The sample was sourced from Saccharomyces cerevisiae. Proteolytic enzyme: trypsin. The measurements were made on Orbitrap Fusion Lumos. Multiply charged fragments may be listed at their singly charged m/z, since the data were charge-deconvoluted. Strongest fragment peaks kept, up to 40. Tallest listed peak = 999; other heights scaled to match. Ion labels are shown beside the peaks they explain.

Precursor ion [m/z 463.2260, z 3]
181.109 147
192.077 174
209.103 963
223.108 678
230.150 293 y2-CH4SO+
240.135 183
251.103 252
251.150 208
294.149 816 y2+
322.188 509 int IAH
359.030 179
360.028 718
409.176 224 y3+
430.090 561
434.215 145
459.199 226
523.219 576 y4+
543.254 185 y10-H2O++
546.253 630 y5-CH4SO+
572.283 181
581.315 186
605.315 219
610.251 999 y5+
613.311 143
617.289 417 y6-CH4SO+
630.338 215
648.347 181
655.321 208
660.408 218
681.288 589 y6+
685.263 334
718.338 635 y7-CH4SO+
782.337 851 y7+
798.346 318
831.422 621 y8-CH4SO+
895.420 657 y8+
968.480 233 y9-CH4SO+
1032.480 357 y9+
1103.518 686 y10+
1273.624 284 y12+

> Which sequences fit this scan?
#1 NGIAHLTASNDM(ox)K: 99%

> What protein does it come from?
Acetyl-CoA carboxylase, mitochondrial (HFA1, P32874), residues 1831 to 1843.

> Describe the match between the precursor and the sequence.
Using the theoretical m/z of 463.2260, one obtains an error of 0.0 ppm.